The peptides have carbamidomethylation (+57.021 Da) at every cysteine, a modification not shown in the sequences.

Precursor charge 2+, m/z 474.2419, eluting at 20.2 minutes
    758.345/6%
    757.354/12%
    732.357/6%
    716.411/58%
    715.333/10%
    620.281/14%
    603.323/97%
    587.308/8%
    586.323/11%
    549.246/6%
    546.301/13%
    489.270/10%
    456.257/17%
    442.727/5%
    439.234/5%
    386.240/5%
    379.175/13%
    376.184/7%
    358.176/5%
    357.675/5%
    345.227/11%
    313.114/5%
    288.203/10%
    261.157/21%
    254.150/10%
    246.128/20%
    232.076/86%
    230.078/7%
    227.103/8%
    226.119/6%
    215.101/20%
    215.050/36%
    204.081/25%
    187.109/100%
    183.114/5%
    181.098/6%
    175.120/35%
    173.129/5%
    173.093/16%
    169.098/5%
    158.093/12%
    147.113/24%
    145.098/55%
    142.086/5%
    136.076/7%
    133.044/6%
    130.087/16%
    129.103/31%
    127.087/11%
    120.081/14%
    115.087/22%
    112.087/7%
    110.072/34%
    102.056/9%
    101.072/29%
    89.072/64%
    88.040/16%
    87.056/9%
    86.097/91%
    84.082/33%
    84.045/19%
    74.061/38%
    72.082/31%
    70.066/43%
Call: ACIGGTNVR (confidence 99%)
Chemical formula: C37H66N14O13S; Explained intensity: 37%; Bond coverage: 4 of 8; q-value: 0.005; Precursor neutral mass: 946.469 Da; Cleavage: one end was not made by the enzyme; Order taken from the database: A1-C2, G5-V8
Annotation: y1+ (175.120) | y5+ (546.301) | y6+ (603.323) | y7+ (716.411) | b2+ (232.076) | y1-NH3+ (158.093) | a2+ (204.081) | immonium V (72.082) | immonium T (74.061) | immonium L/I (86.097) | immonium N (87.056) | immonium R-NH3 (112.087) | immonium C(cam) (133.044)

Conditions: organism=Homo sapiens. The study maps proteins released by human myeloid cells undergoing TNF-induced apoptosis or necroptosis using label-free proteomics in time-course experiments. These runs are total proteomes of cells treated with vehicle, a caspase inhibitor, or TNF plus a SMAC mimetic for 1 to 7 hours. Experimental condition: time: 1 h; method: label-free. The peptides come from proteins digested with trypsin. The experiment used HCD for fragmentation.